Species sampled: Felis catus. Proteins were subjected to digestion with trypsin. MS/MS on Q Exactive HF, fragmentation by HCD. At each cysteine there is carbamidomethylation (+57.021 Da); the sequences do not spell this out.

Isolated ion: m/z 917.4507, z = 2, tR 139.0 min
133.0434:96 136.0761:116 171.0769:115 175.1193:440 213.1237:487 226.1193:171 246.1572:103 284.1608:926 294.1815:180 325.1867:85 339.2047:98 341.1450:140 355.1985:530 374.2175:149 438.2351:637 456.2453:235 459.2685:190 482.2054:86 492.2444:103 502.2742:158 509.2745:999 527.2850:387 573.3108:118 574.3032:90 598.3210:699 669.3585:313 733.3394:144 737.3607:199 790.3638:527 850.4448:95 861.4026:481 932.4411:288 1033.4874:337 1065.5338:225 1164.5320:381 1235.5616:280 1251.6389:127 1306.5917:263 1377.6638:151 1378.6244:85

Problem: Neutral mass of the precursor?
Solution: Neutral mass = 2 × (m/z − 1.00728) = 1832.887 Da.

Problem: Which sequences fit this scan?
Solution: [Gln->pyro-Glu]-QPLCTSVNTIYDNAVR
Reliability: near certain, 99%

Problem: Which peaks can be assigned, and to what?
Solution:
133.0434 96 imm(C(cam))
136.0761 116 imm(Y)
171.0769 115 unassigned
175.1193 440 y1
213.1237 487 unassigned
226.1193 171 unassigned
246.1572 103 unassigned
284.1608 926 unassigned
294.1815 180 a3
325.1867 85 unassigned
339.2047 98 unassigned
341.1450 140 unassigned
355.1985 530 unassigned
374.2175 149 unassigned
438.2351 637 unassigned
456.2453 235 unassigned
459.2685 190 y4
482.2054 86 b4
492.2444 103 unassigned
502.2742 158 unassigned
509.2745 999 unassigned
527.2850 387 unassigned
573.3108 118 unassigned
574.3032 90 unassigned
598.3210 699 unassigned
669.3585 313 unassigned
733.3394 144 unassigned
737.3607 199 y6
790.3638 527 unassigned
850.4448 95 y7
861.4026 481 unassigned
932.4411 288 unassigned
1033.4874 337 unassigned
1065.5338 225 y9
1164.5320 381 unassigned
1235.5616 280 unassigned
1251.6389 127 y11
1306.5917 263 unassigned
1377.6638 151 unassigned
1378.6244 85 unassigned

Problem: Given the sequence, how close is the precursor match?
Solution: The calculated m/z is 917.4436, so the error is +7.7 ppm.

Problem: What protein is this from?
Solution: Leucine rich repeat containing 59 (LRRC59, A0ABI8ADK7), residues 273 to 288.

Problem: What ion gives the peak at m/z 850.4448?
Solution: The signal at m/z 850.4448 corresponds to y7, namely the last 7 residues (IYDNAVR), charge 1+.

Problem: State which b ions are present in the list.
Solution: b4.